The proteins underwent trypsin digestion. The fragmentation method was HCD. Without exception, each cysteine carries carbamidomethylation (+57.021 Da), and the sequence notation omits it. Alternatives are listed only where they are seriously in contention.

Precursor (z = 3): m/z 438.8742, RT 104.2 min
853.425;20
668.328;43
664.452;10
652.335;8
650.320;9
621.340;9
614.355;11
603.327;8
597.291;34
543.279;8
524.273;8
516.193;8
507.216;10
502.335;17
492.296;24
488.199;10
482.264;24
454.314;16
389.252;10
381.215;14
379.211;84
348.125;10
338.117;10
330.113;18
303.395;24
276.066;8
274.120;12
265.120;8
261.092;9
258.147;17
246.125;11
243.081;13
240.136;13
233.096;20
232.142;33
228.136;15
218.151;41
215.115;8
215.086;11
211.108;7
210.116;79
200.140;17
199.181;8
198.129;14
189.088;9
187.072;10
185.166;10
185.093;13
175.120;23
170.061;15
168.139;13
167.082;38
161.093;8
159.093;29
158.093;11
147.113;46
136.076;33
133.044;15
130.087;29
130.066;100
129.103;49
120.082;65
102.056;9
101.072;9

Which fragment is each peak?
102.06 a1
129.10 y1-H2O
130.09 y1-NH3
136.08 immonium Y
147.11 y1
159.09 immonium W
200.14 y2-H2O
218.15 y2
233.10 a2
243.08 b2-H2O
261.09 b2
330.11 b3-H2O
348.13 b3
381.22 y3
482.26 y4
516.19 b4-H2O
597.29 y5
650.32 y6-H2O
668.33 y6

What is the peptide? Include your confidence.
EMSWIADTYAK
Assignment confidence: firm
Likely also present: ALRLPLQDVYK, 3+, precursor 439.27. Ions: b4 454.31, y4 524.27, y5 652.34, b6 664.45